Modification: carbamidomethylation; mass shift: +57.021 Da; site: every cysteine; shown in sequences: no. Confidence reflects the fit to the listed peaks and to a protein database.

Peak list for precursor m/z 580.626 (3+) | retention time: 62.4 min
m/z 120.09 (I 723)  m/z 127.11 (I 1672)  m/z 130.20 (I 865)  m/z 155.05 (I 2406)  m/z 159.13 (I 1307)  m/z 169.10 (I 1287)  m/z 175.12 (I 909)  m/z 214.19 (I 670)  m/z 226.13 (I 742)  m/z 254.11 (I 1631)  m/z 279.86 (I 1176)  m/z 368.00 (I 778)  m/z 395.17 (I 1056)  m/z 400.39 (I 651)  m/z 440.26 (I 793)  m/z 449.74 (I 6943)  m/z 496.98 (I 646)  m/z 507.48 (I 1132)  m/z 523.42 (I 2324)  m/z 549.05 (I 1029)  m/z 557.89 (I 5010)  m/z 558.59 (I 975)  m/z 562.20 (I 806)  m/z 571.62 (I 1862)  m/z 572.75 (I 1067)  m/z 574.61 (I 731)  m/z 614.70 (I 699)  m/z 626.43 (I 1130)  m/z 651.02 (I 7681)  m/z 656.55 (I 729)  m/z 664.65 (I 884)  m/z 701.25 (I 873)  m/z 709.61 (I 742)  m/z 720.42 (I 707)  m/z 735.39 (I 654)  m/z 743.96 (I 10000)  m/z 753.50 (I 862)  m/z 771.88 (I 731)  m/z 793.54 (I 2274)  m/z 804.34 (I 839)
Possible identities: {"GPVWWTDGAPDLNRR": "99%"}
Mods: none; Molecular formula: C78H114N24O22; Theoretical neutral mass: 1738.8540 Da; Explained intensity: 67%; Cleavages seen: 8 of 14; Protein: Uncharacterized protein (BK022_06050, A0A1S1P9U6); Location: 75-89; Organism: Methylorubrum extorquens; Precursor neutral mass: 1738.856 Da; Order not fixed by the main ion series: G1-P2, G8-D11, L12-R14
Identified fragments:
175.12 → y1 +R
279.86 → y4++ +LNR
449.74 → y8++
507.48 → y9++ +D
557.89 → y10++ +T
651.02 → y11++ +W
743.96 → y12++ +W
793.54 → y13++ +V
155.05 → b2 +GP
254.11 → b3 +V
440.26 → b4 +W
626.43 → b5 +W
127.11 → a2
226.13 → a3
574.61 → parent-H2O+++
159.13 → W immonium

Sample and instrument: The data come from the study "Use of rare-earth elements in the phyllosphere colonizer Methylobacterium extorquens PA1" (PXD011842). The biological material was derived from Methylorubrum extorquens PA1. Conditions of this sample: strain: PA1; material: bacterial cells; setting: in planta (Arabidopsis thaliana phyllosphere). Peptides were generated by digestion with trypsin. Which instrument and fragmentation? Orbitrap Fusion and HCD. Fragment tolerance: 0.5 m/z.